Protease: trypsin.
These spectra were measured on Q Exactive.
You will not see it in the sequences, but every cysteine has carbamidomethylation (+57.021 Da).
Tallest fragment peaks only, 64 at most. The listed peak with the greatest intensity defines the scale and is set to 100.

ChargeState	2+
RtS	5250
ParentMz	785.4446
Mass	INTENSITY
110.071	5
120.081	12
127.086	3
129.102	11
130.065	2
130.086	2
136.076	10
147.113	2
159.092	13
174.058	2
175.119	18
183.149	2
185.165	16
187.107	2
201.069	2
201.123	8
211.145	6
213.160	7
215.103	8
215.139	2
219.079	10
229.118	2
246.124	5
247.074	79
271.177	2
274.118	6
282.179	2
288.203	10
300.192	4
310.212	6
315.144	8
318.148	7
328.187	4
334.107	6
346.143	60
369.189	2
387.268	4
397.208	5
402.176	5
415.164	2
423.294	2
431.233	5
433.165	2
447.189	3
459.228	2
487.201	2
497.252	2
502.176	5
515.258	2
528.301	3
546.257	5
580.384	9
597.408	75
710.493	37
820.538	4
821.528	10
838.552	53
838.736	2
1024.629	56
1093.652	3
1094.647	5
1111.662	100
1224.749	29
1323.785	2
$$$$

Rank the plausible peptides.
MDVLSWQIPLVLR (confidence 99%)

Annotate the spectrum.
159.092 is imm W; 175.119 is y1; 183.149 is int IP-28; 185.165 is int VL-28; 187.107 is int DV-28; 201.123 is int LS; 211.145 is int IP; 213.160 is int VL; 215.103 is int DV; 219.079 is a2; 246.124 is int SW-28; 247.074 is b2; 271.177 is y2-17; 274.118 is int SW; 282.179 is int VLS-18; 288.203 is y2; 300.192 is int VLS; 310.212 is int PLV; 315.144 is int WQ; 318.148 is a3; 328.187 is int DVL; 346.143 is b3; 387.268 is y3; 402.176 is int SWQ; 423.294 is int IPLV; 431.233 is a4; 459.228 is b4; 515.258 is int LSWQ; 546.257 is b5; 580.384 is y5-17; 597.408 is y5; 710.493 is y6; 821.528 is y7-17; 838.552 is y7; 1024.629 is y8; 1093.652 is y9-18; 1111.662 is y9; 1224.749 is y10

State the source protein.
Uncharacterized protein (DPMN_127760, A0A9D4JZ33), residues 27 to 39.

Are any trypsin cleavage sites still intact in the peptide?
None present.

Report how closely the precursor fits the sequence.
The theoretical value, m/z 785.4447, yields a relative error of -0.1 ppm.

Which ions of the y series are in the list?
y1, y2, y3, y5, y6, y7, y8, y9 and y10.